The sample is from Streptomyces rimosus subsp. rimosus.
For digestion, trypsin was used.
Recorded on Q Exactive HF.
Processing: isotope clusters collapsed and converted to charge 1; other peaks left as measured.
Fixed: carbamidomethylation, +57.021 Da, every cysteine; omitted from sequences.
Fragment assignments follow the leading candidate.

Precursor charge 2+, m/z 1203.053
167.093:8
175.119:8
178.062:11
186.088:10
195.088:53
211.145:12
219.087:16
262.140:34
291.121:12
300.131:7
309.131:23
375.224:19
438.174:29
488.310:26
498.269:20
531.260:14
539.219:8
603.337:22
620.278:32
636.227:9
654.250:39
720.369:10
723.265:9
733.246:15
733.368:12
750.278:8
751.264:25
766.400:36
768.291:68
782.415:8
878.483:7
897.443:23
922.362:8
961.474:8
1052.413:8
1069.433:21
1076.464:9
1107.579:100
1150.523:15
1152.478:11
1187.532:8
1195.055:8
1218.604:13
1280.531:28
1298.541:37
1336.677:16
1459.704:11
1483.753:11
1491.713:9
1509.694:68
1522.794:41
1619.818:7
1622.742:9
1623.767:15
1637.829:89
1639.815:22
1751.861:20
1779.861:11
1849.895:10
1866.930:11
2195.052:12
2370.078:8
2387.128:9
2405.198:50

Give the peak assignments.
262.140 (y2 +DK), 375.224 (y3 +I), 488.310 (y4 +L), 603.337 (y5 +D), 766.400 (y6 +Y), 897.443 (y7 +M), 1107.579 (y9 +PL), 1336.677 (y11 +TQ), 1483.753 (y12 +F), 1637.829 (y14 +PG), 1751.861 (y15 +N), 195.088 (b2 +GH), 309.131 (b3 +N), 438.174 (b4 +E), 539.219 (b5 +T), 654.250 (b6 +D), 768.291 (b7 +N), 922.362 (b9 +PG), 1069.433 (b10 +F), 1298.541 (b12 +TQ), 1218.604 (y10-NH3), 733.368 (y12-H2O(2+)), 1619.818 (y14-H2O), 291.121 (b3-H2O), 750.278 (b7-H2O), 751.264 (b7-NH3), 1052.413 (b10-NH3), 1152.478 (b11-H2O), 1280.531 (b12-H2O), 167.093 (a2), 211.145 (internal-PL), 531.260 (internal-PGFTQ), 620.278 (internal-PLMYD)

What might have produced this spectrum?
{"GHNETDNPGFTQPLMYDLIDK": "high, 99%"}

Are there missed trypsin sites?
It has none.

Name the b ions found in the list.
b2, b3, b4, b5, b6, b7, b9, b10 and b12.

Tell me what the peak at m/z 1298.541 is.
The ion b12 gives the peak at m/z 1298.541; it corresponds to the first 12 residues (GHNETDNPGFTQ), charge 1+.

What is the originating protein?
Multifunctional 2-oxoglutarate metabolism enzyme (kgd, A0ABY3YYC2), residues 804 to 824.